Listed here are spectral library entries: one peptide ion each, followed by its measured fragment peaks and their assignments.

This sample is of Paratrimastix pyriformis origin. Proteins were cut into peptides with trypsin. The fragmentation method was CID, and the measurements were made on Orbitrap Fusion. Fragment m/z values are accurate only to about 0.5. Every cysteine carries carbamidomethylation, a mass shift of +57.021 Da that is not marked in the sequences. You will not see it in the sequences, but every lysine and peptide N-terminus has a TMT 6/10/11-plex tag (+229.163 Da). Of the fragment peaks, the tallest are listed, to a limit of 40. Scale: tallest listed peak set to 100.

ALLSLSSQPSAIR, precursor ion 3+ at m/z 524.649
216.14 6
272.15 14 y5²⁺
303.19 4
337.69 7
355.26 7
364.26 8
379.88 5 y7²⁺
398.81 8 b6-H2O²⁺
399.84 5
407.89 36 b6²⁺
414.43 6
423.26 7 y8²⁺
433.19 13
433.90 3
442.41 38 b7-H2O²⁺
446.23 4 y4
451.17 9 b7²⁺
459.73 4
480.04 4
497.23 11
497.93 3
506.36 24 b8-H2O²⁺
507.18 8
512.75 58
513.81 4
515.34 46 b8²⁺
543.36 100 y5
544.42 10 y5 isotope
596.29 4 b4-H2O
614.37 7 b4
671.31 10 y6
674.31 7
699.33 3 b12²⁺
727.43 16 b5
728.52 4 b5 isotope
758.36 7 y7
798.50 3
814.54 12 b6
845.43 4 y8
1029.65 6 b8
Estimated probability: 99%

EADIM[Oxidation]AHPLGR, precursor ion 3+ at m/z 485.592
230.19 3
290.35 3 y5²⁺
345.26 5 y3
349.34 3
376.23 4
403.35 6 b5²⁺
421.36 3
423.92 6
425.49 2
442.28 36 y4
443.23 6 y4 isotope
453.51 5
455.85 20 y8²⁺
461.50 3
463.68 9
464.35 100
465.09 3
465.83 3
474.07 5
475.46 5
476.57 10
479.51 8 p-H2O³⁺
480.17 3
493.31 9
507.40 11 b7²⁺
545.23 18 b3
546.39 2 b3 isotope
579.29 5 y5
625.42 4
650.14 9
658.28 8 b4
741.34 2
767.46 2
812.32 5
813.37 3
814.48 6
815.48 3
841.40 14
842.48 5
876.39 6 b6
Estimated probability: 99%